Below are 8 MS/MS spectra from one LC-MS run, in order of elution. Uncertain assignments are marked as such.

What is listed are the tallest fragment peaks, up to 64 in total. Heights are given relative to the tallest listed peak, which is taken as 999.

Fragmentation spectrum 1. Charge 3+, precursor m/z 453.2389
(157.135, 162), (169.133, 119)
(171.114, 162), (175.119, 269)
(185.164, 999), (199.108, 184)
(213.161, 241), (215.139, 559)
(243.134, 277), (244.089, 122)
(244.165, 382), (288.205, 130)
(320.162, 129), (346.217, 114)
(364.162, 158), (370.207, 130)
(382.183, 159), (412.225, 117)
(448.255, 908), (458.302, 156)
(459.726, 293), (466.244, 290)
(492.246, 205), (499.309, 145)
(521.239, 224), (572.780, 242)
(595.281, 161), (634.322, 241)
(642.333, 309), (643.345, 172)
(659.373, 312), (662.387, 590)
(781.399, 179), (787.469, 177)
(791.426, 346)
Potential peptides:
1. LVPEHFLGGEMK with an M+1 precursor | good, 90%
Source protein: N-methylhydantoinase A (hyuA, O66925); Organism: Aquifex aeolicus
Fragment assignments:
mz,ion
185.164,a(2)
213.161,b(2)
364.162,internal-PEH
459.726,y(8)²⁺
521.239,y(5)
572.780,y(10)²⁺
634.322,y(6)
781.399,y(7)

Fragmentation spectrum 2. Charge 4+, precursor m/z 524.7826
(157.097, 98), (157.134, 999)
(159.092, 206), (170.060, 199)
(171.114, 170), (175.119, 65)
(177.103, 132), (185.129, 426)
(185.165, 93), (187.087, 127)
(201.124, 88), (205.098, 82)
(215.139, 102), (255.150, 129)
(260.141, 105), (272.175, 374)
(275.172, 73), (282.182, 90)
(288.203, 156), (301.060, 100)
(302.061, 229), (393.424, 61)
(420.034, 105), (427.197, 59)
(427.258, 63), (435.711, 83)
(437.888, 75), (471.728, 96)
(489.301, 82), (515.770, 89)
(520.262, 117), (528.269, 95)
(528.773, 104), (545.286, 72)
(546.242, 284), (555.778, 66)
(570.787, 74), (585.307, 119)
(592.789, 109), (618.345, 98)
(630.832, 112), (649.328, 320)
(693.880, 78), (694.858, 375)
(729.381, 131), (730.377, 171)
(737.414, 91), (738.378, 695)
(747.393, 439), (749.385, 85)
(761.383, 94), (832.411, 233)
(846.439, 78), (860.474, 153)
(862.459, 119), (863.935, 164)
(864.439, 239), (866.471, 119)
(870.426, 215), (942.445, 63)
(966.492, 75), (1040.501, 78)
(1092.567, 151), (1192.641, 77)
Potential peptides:
1. AIALYEDKVFIADNEKQK with an M+1 precursor | good, 85%
2. none of these | speculative, 15%
Source protein: ATPase dynein-related AAA domain-containing protein (aq_2011, O67811); Organism: Aquifex aeolicus
Fragment assignments:
mz,ion
157.134,a(2)
185.129,b(2)
275.172,y(2)
761.383,y(6)
832.411,y(7)
863.935,y(14)²⁺
864.439,y(14)²⁺ iso1
966.492,b(17)-NH3²⁺
1092.567,y(9)

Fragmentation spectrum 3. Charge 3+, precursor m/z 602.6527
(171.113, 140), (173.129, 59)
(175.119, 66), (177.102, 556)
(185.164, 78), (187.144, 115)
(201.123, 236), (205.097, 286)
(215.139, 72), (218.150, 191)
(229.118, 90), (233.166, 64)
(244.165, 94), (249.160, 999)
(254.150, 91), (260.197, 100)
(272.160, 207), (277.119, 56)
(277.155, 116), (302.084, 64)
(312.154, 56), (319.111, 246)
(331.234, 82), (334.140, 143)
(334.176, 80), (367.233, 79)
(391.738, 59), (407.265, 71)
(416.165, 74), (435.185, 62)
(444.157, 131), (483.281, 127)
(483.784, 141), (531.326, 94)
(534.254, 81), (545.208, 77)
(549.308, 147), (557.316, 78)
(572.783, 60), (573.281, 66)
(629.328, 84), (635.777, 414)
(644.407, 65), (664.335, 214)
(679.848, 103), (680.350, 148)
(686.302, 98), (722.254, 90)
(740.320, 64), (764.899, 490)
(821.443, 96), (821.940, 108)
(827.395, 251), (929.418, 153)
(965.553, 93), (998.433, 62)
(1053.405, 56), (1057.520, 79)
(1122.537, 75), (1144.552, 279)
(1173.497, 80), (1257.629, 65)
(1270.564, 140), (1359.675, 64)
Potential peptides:
1. YIGITISKEDYDFIK with an M+1 precursor | firm, 99%
Source protein: Gluconokinase (aq_288, O66641); Organism: Aquifex aeolicus
Fragment assignments:
mz,ion
249.160,a(2)
254.150,internal-GIT-H2O
260.197,y(2)
272.160,internal-GIT
277.155,b(2)
334.176,b(3)
407.265,y(3)
572.783,y(9)²⁺
573.281,y(9)²⁺ iso1
629.328,y(10)²⁺
679.848,y(11)²⁺
680.350,y(11)²⁺ iso1
764.899,y(13)²⁺
821.443,y(14)²⁺
821.940,y(14)²⁺ iso1
929.418,y(7)
1057.520,y(8)
1144.552,y(9)
1257.629,y(10)

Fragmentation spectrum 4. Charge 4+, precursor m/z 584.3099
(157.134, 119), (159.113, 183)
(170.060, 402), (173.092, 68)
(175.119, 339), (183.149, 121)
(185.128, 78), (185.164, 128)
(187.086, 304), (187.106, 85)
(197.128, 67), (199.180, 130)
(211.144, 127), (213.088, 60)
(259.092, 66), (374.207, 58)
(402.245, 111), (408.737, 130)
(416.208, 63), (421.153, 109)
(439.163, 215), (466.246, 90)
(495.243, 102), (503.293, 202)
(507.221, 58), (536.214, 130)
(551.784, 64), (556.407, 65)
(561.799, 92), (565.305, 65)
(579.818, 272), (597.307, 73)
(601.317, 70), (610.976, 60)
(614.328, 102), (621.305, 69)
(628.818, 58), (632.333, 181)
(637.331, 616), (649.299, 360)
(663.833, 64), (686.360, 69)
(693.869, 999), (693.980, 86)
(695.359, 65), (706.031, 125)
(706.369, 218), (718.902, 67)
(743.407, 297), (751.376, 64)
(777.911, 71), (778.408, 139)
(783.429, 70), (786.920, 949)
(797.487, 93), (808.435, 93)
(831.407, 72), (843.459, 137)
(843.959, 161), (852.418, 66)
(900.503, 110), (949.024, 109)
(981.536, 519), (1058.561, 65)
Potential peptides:
1. C[Propionamide]TYPLISVLDNLDREEVKR | fair, 70%
2. none of these | speculative, 30%
Fragment assignments:
mz,ion
159.113,internal-SV-CO
175.119,y(1)
183.149,internal-PL-CO
187.106,internal-SV
211.144,internal-PL
259.092,internal-EE
374.207,internal-YPL
408.737,y(6)²⁺
421.153,b(3)-H2O
439.163,b(3)
466.246,y(7)²⁺
536.214,b(4)
579.818,y(9)²⁺
621.305,a(5)
628.818,y(10)-NH3²⁺
637.331,y(10)²⁺
649.299,b(5)
693.869,y(11)²⁺
743.407,y(12)²⁺
777.911,y(13)-H2O²⁺
778.408,y(13)-NH3²⁺
786.920,y(13)²⁺
831.407,b(7)-H2O
843.459,y(14)²⁺
843.959,y(14)²⁺ iso1

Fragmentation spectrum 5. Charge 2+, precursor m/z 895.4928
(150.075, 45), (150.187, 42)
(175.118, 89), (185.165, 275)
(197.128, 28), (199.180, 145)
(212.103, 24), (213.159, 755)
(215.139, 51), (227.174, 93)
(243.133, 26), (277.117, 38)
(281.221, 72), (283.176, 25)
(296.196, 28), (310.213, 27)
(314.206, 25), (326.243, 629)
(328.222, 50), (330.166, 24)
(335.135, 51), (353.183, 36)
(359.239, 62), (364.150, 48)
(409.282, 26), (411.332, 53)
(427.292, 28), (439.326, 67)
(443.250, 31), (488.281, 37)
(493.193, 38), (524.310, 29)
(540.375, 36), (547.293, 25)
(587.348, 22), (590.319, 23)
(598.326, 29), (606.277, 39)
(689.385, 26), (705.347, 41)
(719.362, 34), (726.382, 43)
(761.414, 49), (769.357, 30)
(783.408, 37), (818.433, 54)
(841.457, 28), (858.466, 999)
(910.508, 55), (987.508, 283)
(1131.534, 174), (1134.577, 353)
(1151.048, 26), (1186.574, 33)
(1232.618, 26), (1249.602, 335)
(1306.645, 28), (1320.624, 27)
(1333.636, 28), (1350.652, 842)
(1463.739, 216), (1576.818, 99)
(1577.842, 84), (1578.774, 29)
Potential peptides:
1. LVLITDFEPSSVEAIR with an M+1 precursor | firm, 99%
Source protein: Uncharacterized HTH-type transcriptional regulator aq_603 (aq_603, O66861); Organism: Aquifex aeolicus
Fragment assignments:
mz,ion
175.118,y(1)
185.165,a(2)
197.128,internal-IT-H2O
199.180,internal-LI-CO
213.159,b(2)
215.139,internal-IT
227.174,internal-LI
277.117,internal-FE
310.213,internal-LIT-H2O
326.243,b(3)
328.222,internal-LIT
330.166,internal-ITD
359.239,y(3)
364.150,internal-TDF
411.332,a(4)
427.292,internal-VLIT
439.326,b(4)
443.250,internal-LITD
488.281,y(4)
493.193,internal-TDFE
540.375,b(5)
587.348,y(5)
761.414,y(7)
858.466,y(8)
987.508,y(9)
1134.577,y(10)
1249.602,y(11)
1333.636,y(12)-NH3
1350.652,y(12)
1463.739,y(13)
1576.818,y(14)

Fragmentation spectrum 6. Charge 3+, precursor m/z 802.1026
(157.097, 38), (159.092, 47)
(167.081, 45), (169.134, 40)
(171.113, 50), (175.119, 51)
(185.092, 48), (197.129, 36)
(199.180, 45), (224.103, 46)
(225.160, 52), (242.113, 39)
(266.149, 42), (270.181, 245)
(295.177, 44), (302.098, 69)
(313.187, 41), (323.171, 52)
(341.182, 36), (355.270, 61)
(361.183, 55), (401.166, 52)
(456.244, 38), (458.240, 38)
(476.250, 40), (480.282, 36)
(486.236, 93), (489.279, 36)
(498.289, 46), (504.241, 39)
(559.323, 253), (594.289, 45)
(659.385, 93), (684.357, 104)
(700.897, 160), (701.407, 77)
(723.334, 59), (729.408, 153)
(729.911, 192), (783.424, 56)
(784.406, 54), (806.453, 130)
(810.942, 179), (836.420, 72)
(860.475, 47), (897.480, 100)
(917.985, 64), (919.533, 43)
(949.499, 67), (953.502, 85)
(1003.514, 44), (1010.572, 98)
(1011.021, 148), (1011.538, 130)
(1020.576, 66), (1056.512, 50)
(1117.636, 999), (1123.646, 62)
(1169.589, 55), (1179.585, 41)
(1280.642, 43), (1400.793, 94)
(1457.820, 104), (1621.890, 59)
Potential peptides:
1. VGLLDADVYGPSVPTLFGLKGER with an M+1 precursor | firm, 99%
Source protein: Iron-sulfur cluster carrier protein (mrp, O66946); Organism: Aquifex aeolicus
Fragment assignments:
mz,ion
157.097,b(2)
167.081,internal-PS-H2O
169.134,internal-VP-CO
171.113,internal-GL
175.119,y(1)
185.092,internal-PS
197.129,internal-VP
224.103,internal-GPS-H2O
242.113,internal-GPS
270.181,b(3)
302.098,internal-DAD
341.182,internal-GPSV
361.183,y(3)
401.166,internal-DADV
480.282,b(5)-H2O
489.279,y(4)
498.289,b(5)
559.323,y(10)²⁺
659.385,y(6)
684.357,b(7)
700.897,y(13)²⁺
729.408,y(14)²⁺
729.911,y(14)²⁺ iso1
783.424,b(8)
806.453,y(7)
810.942,y(15)²⁺
860.475,y(16)²⁺
917.985,y(17)²⁺
919.533,y(8)
953.502,y(18)²⁺
1003.514,b(10)
1011.021,y(19)²⁺
1020.576,y(9)
1117.636,y(10)
1169.589,b(12)-H2O
1400.793,y(13)
1457.820,y(14)

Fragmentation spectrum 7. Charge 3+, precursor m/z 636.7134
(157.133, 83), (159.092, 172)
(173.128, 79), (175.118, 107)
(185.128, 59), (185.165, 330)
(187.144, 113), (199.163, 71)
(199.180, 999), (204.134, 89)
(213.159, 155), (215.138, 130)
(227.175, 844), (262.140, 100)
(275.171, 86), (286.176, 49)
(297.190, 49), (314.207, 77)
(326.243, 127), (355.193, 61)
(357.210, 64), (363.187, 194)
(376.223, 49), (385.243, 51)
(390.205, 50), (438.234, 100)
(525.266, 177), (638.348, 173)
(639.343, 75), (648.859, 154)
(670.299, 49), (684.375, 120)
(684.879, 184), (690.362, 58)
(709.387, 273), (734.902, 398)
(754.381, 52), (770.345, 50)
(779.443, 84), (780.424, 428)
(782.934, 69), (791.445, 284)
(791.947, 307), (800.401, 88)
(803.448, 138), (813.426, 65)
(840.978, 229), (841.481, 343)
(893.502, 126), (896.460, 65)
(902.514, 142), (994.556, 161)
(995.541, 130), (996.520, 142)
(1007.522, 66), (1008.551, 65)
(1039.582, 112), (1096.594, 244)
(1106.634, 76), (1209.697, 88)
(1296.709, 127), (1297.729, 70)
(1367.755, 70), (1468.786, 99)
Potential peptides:
1. LLVITASLGHVLDLVTDK with an M+1 precursor | firm, 99%
Source protein: Reverse gyrase 2 (rgy2, O67226); Organism: Aquifex aeolicus
Fragment assignments:
mz,ion
185.165,internal-LV-CO
187.144,internal-IT-CO
199.180,a(2)
213.159,internal-LV
215.138,internal-IT
227.175,b(2)
262.140,y(2)
286.176,internal-ITA
314.207,internal-VIT
326.243,b(3)
363.187,y(3)
385.243,internal-VITA
648.859,y(12)²⁺
684.375,y(13)²⁺
684.879,y(13)²⁺ iso1
690.362,y(6)
734.902,y(14)²⁺
782.934,y(15)-NH3²⁺
791.445,y(15)²⁺
791.947,y(15)²⁺ iso1
803.448,y(7)
840.978,y(16)²⁺
841.481,y(16)²⁺ iso1
902.514,y(8)
1039.582,y(9)
1096.594,y(10)
1209.697,y(11)
1296.709,y(12)
1367.755,y(13)
1468.786,y(14)

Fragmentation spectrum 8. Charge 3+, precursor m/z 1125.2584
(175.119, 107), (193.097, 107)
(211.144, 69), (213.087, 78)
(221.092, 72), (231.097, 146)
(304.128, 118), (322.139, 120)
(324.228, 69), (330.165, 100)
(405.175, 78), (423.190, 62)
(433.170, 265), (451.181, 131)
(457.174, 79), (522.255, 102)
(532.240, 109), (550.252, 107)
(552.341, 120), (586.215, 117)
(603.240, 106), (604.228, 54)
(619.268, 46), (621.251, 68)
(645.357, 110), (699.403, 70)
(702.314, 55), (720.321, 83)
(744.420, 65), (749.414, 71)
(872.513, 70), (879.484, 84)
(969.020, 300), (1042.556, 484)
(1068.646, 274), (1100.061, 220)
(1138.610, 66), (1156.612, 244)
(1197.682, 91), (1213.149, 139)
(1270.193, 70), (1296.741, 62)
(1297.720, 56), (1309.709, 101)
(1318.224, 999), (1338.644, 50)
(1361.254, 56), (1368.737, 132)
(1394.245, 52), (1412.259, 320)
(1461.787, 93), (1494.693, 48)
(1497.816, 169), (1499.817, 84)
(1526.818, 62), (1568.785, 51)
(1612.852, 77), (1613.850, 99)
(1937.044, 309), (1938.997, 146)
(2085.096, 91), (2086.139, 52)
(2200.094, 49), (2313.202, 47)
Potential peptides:
1. GYTEVSTPLLLDFPNLDSNVEPVKVEVLER with an M+1 precursor | firm, 99%
Source protein: Elongation factor P--(R)-beta-lysine ligase homolog (genX, O66963); Organism: Aquifex aeolicus
Fragment assignments:
mz,ion
175.119,y(1)
193.097,a(2)
211.144,internal-PL
213.087,internal-TE-H2O
221.092,b(2)
231.097,internal-TE
304.128,b(3)-H2O
322.139,b(3)
324.228,internal-PLL
330.165,internal-TEV
423.190,a(4)
433.170,b(4)-H2O
451.181,b(4)
522.255,a(5)
532.240,b(5)-H2O
550.252,b(5)
552.341,internal-PLLLD
619.268,b(6)-H2O
645.357,y(5)
699.403,internal-PLLLDF
720.321,b(7)-H2O
744.420,y(6)
749.414,y(13)²⁺
872.513,y(7)
969.020,y(17)²⁺
1042.556,y(18)²⁺
1068.646,y(9)
1100.061,y(19)²⁺
1156.612,y(20)²⁺
1197.682,y(10)
1213.149,y(21)²⁺
1296.741,y(11)
1309.709,y(23)-NH3²⁺
1318.224,y(23)²⁺
1368.737,y(24)²⁺
1412.259,y(25)²⁺
1461.787,y(26)²⁺
1497.816,y(13)
1526.818,b(28)-NH3²⁺
1612.852,y(14)
1613.850,y(14) iso1
1937.044,y(17)

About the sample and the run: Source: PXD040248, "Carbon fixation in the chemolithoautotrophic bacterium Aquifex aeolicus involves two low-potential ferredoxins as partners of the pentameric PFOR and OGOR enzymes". In terms of species, the sample is from Aquifex aeolicus. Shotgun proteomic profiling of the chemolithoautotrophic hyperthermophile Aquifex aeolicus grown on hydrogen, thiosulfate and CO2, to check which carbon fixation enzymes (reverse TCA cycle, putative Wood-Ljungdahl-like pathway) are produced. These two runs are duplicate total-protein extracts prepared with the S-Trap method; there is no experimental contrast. Conditions of this sample: strain: VF5; material: cells; medium: SME mineral medium with H2/CO2 and thiosulfate; time: late exponential phase; extract: soluble fraction. Protein digestion was performed with trypsin. Fragmentation: HCD; instrument: Q Exactive.